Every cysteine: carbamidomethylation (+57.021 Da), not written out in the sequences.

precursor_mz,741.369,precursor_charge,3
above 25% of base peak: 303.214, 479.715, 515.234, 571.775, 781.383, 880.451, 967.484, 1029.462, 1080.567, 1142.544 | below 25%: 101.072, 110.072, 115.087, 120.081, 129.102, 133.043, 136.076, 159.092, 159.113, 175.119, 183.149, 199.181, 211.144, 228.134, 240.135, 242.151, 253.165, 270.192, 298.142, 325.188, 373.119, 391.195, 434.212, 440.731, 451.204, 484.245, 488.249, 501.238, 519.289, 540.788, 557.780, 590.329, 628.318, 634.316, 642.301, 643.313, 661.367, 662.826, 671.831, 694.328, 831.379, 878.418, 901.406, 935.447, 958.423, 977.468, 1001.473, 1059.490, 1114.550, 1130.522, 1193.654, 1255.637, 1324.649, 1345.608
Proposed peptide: LRPCDVCGALLSVFDTDKR (very strong)
Mods: only the fixed ones | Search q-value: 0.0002 | Protein: Putative U1 snRNP-associated protein Usp106 (BN1205_071760, B9PLM3) | Position in protein: 183-201 | Taxon: Toxoplasma gondii | Stretches of unproven order: L1-R2, P3-D5, V6-C7, T16-D17
Peak identities: 120.081 is immonium F, 133.043 is immonium C(cam), 175.119 is y_1, 242.151 is internal GAL, 253.165 is b_2-NH3, 270.192 is b_2, 303.214 is y_2, 373.119 is internal PCD, 391.195 is y_6²⁺, 440.731 is y_7²⁺, 451.204 is b_7²⁺, 479.715 is b_8²⁺, 484.245 is y_8²⁺, 515.234 is b_9²⁺, 519.289 is y_4, 540.788 is y_9²⁺, 571.775 is b_10²⁺, 628.318 is b_11²⁺, 634.316 is y_5, 642.301 is b_5, 662.826 is b_12-H2O²⁺, 671.831 is b_12²⁺, 781.383 is y_6, 880.451 is y_7, 901.406 is b_7, 958.423 is b_8, 967.484 is y_8, 1029.462 is b_9, 1080.567 is y_9, 1114.550 is a_10, 1142.544 is b_10, 1193.654 is y_10, 1255.637 is b_11, 1324.649 is b_12-H2O

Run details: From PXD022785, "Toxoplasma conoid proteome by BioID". The origin of the sample is Toxoplasma gondii RH. The study sought to identify conoid-associated proteins in Toxoplasma gondii tachyzoites by proximity biotinylation (BioID). Three apical bait proteins (SAS6L, RNG2, MORN3) were fused to the biotin ligase BirA*, and streptavidin-enriched proteins were compared with those from the untagged parental line by label-free spectral counting. The sample: strain: RH Δku80 TATi; material: tachyzoites; treatment: biotin; dose: 150 µM; time: 24 h; medium: ED1 medium in human foreskin fibroblasts; extract: streptavidin pulldown. The proteins had been digested by trypsin. The data come from Q Exactive.